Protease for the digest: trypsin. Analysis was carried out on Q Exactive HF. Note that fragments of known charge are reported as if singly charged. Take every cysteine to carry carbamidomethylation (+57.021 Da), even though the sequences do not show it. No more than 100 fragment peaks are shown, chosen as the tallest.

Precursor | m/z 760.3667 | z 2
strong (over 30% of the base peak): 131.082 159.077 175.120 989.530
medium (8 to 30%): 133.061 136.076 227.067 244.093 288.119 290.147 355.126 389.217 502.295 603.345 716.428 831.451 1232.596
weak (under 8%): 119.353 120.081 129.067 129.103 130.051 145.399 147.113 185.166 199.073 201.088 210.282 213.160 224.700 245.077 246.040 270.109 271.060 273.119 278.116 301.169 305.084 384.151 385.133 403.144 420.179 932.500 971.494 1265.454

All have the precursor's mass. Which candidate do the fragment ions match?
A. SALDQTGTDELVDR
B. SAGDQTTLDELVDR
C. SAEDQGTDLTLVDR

Option C, SAEDQGTDLTLVDR. Per candidate, the matched b and y ions number 5 for A, 5 for B and 13 for C.

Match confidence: high
Labelled peaks: 175.120 [y1] | 290.147 [y2] | 389.217 [y3] | 502.295 [y4] | 603.345 [y5] | 716.428 [y6] | 831.451 [y7] | 932.500 [y8] | 989.530 [y9] | 1232.596 [y11] | 159.077 [b2] | 288.119 [b3] | 403.144 [b4] | 273.119 [y2-NH3] | 270.109 [b3-H2O] | 385.133 [b4-H2O] | 131.082 [a2] | 185.166 [int. LV-CO] | 201.088 [int. AE] | 213.160 [int. LV] | 227.067 [int. ED-H2O] | 244.093 [int. DQ] | 245.077 [int. ED]